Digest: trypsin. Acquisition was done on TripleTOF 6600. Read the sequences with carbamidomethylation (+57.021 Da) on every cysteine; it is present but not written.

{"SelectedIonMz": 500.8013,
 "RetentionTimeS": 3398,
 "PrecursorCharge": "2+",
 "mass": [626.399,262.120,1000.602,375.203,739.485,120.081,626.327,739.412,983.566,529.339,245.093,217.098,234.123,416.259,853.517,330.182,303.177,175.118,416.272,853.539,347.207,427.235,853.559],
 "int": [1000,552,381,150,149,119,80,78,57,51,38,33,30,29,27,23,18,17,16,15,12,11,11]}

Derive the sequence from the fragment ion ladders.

The precursor is at m/z 500.8013, its charge is 2+, and its neutral mass is 999.588 Da.

From the C-terminus, the y series, with water plus one proton (19.018) as its origin:
y1 175.118: +156.100 = R
y2 303.177: +128.059 = Q
y3 416.259: +113.082 = L/I
y4 529.339: +113.080 = L/I
y5 626.399: +97.060 = P
y6 739.485: +113.086 = L/I
y7 853.517: +114.032 = N
Beyond the last y ion, up to the whole peptide (MH+): 147.08 = F

b ladder as read from the N-terminus, with a proton (1.007) as the base:
b2 262.120: +261.113 = possibly F + N
b3 375.203: +113.083 = L/I

The peptide matched here is FNLPILQR; its mass is calculated as 999.587 Da. These steps cannot tell L from I.

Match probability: 0.99
Peak labels: 120.081 [immonium F], 175.118 [y1], 234.123 [a2], 245.093 [b2-17], 262.120 [b2], 303.177 [y2], 347.207 [a3], 375.203 [b3], 416.259 [y3], 529.339 [y4], 626.399 [y5], 739.485 [y6], 853.517 [y7]